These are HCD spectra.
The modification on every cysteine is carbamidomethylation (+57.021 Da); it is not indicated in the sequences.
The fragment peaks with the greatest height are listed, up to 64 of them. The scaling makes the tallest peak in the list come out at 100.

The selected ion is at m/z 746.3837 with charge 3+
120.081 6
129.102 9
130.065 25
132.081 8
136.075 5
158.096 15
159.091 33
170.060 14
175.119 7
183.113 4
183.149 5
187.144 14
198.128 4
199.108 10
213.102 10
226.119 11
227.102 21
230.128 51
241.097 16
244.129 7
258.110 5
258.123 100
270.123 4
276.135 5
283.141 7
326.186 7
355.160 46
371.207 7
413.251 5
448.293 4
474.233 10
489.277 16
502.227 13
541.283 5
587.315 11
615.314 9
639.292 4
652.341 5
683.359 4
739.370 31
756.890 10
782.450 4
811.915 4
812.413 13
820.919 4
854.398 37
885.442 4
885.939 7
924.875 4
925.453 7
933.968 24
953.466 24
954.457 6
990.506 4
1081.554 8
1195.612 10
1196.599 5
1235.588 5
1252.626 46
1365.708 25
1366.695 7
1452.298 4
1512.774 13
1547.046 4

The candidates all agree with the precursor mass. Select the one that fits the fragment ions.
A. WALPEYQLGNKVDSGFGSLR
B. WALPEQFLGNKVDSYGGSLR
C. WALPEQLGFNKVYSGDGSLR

Option B: WALPEQFLGNKVDSYGGSLR. Compare the matched b and y ions: 7 for A, 20 for B and 14 for C.

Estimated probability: 99%
Fragment assignments:
mz,ion
120.08,immonium F
136.08,immonium Y
159.09,immonium W
175.12,y1
199.11,PE-28 internal
227.10,PE internal
230.13,a2
258.11,EQ internal
258.12,b2
276.14,QF internal
355.16,PEQ internal
371.21,b3
413.25,LGNK internal
489.28,y5
502.23,PEQF internal
541.28,y10^2
615.31,PEQFL internal
652.34,y6
683.36,y13^2
739.37,y7
756.89,y14^2
811.92,y15-18^2
812.41,y15-17^2
820.92,y15^2
854.40,y8
885.44,y16^2
885.94,y16^2 iso1
925.45,y17-17^2
933.97,y17^2
953.47,y9
990.51,y18^2
1081.55,y10
1195.61,y11
1235.59,y12-17
1252.63,y12
1365.71,y13
1512.77,y14